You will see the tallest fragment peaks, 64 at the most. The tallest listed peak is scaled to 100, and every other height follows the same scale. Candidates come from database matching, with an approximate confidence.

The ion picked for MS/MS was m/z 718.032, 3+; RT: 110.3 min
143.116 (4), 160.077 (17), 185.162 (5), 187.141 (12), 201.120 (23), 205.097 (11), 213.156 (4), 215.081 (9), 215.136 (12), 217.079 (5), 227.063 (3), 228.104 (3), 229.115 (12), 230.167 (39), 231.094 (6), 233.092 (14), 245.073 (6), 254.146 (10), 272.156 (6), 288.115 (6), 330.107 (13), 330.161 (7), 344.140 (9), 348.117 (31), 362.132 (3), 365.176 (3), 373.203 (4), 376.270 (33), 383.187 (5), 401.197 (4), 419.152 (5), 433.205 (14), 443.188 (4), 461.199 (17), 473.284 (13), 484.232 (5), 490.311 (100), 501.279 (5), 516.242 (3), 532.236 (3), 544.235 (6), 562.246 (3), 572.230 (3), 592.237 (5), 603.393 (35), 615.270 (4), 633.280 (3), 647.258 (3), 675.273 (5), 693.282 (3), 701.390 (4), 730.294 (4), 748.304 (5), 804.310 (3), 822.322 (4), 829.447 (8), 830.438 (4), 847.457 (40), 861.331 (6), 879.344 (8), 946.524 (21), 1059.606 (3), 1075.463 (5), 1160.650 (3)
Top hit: MTDIMTEGITIVEDINK[TMT6plex] - very strong, 99%
Explained intensity: 88% | Cleavages seen: 14 of 16 | Protein's organism: Mus musculus
Peak assignments: y2 490.311 | y5 847.457 | intact tag 230.167 | y3 603.393 | y1 376.270 | b3 348.117 | int(DI-28) 201.120 | y6 946.524 | b4 461.199 | b2 233.092 | a4 433.205 | y2-17 473.284 | b3-18 330.107 | int(IT) 215.136 | int(IT-28) 187.141 | int(DI) 229.115 | a2 205.097 | int(GIT-18) 254.146 | int(VED) 344.140 | b2-18 215.081 | y5-18 829.447 | b8 879.344 | int(TDI) 330.161 | int(TEG) 288.115 | int(TE) 231.094 | int(ED) 245.073 | b8-18 861.331 | int(GIT) 272.156 | b5 592.237 | int(IV-28) 185.162 | b10-18 1075.463 | int(MTEG) 419.152 | int(TD) 217.079 | b6-18 675.273 | int(IV) 213.156 | y4-17 701.390 | b4-18 443.188 | int(TEGI) 401.197 | y5-17 830.438 | b7 822.322 | y8 1160.650 | b6 693.282 | y7 1059.606 | b7-18 804.310 | int(ED-18) 227.063 | int(MTE) 362.132

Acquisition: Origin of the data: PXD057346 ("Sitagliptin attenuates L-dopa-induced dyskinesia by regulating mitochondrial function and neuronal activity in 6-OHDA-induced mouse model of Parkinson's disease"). The sample was obtained from Mus musculus. Sample details: run type: fraction series; material: striatum; mixed conditions: vehicle + L-dopa and sitagliptin + L-dopa; fraction: fraction 11. The digestion used trypsin. Spectra from Orbitrap Exploris 240, fragmentation method HCD.